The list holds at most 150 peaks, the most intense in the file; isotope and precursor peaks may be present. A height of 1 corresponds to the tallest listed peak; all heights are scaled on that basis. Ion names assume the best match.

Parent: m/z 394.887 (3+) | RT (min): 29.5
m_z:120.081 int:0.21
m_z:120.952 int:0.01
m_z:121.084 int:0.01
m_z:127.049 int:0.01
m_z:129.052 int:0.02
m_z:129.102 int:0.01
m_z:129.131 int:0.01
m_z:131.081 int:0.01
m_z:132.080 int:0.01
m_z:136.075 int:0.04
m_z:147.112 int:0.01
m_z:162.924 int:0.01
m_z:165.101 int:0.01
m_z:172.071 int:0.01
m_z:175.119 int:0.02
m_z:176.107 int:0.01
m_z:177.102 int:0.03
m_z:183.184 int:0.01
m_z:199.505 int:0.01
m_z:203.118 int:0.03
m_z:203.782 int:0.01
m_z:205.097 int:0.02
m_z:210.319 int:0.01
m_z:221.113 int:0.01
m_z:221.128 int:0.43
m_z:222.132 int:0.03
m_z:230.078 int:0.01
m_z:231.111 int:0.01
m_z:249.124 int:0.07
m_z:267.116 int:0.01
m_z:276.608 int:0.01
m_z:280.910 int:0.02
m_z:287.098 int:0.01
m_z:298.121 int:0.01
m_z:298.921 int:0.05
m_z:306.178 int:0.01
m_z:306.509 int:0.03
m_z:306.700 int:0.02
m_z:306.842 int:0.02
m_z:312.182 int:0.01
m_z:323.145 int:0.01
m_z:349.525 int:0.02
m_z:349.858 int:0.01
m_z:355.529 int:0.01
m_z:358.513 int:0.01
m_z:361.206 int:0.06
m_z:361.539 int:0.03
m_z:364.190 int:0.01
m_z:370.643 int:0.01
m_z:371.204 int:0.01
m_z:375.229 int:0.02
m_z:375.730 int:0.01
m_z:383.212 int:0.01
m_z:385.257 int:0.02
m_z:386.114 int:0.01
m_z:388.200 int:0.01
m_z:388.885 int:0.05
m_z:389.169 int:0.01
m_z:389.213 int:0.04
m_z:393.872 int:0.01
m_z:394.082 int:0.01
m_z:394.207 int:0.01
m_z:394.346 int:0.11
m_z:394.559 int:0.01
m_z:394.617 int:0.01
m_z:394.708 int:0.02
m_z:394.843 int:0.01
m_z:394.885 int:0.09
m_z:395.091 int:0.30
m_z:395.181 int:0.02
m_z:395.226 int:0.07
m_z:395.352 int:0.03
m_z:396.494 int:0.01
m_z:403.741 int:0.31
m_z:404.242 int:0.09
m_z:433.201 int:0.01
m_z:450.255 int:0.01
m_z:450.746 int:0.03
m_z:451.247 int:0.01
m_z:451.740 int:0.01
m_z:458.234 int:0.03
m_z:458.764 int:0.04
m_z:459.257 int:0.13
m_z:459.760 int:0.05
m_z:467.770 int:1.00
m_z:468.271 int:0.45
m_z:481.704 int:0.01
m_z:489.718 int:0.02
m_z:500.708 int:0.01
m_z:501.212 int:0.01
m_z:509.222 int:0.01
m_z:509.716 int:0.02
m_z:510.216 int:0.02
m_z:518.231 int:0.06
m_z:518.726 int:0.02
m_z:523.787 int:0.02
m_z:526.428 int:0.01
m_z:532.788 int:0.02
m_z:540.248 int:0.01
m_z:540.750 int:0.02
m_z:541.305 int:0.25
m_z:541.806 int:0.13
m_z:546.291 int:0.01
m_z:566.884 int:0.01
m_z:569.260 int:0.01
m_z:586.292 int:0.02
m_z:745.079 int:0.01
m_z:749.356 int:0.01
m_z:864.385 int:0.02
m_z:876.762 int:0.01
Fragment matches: 175.119: y1 +R, 385.257: y3 +PI, 306.700: y5^2 +AR, 375.229: y6^2 +H, 403.741: y7^2 +G, 467.770: y8^2 +Q, 312.182: y8^3, 541.305: y9^2 +F, 361.206: y9^3, 249.124: b2 +TF, 459.257: y8-NH3^2, 532.788: y9-NH3^2, 231.111: b2-H2O, 221.128: a2, 388.885: precursor-H2O^3, 389.213: precursor-NH3^3, 394.885: precursor^3, 323.145: int(QGH), 120.081: F immonium, 121.084: F immonium+i, 222.132: a2+i, 361.539: y9^3+i, 375.730: y6^2+i, 404.242: y7^2+i, 459.760: y8-NH3^2+i, 468.271: y8^2+i, 541.806: y9^2+i
Putative IDs:
#1 TFQGHARPIR (confidence 0.99)
Mods: none; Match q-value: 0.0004; Source protein: Pre-mRNA-processing factor 17 (prp17, O43071); Residues: 305-314; Measured neutral mass: 1181.639 Da; Residues the ladder does not order: A6-R7, P8-I9

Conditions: Sample organism: Schizosaccharomyces pombe. The study asks which proteins associate with the essential fission yeast G-patch protein Cwf28, to place it within the spliceosome. Native Cwf28-containing complexes were isolated by tandem affinity purification from a TAP-tagged strain and identified by LC-MS/MS. Two biological replicates were each measured in technical duplicate, with no control pulldown. Sample conditions: strain: h- cwf28-TAP::KanMX4; genotype: Cwf28 C-terminally TAP-tagged; material: tandem affinity purification eluate from cells; treatment: bait: Cwf28-TAP; medium: YE + 5S, 32 °C; extract: tandem affinity purification, tryptic digest. The digestion used trypsin. Acquisition details: instrument LTQ Orbitrap Elite, fragmentation HCD.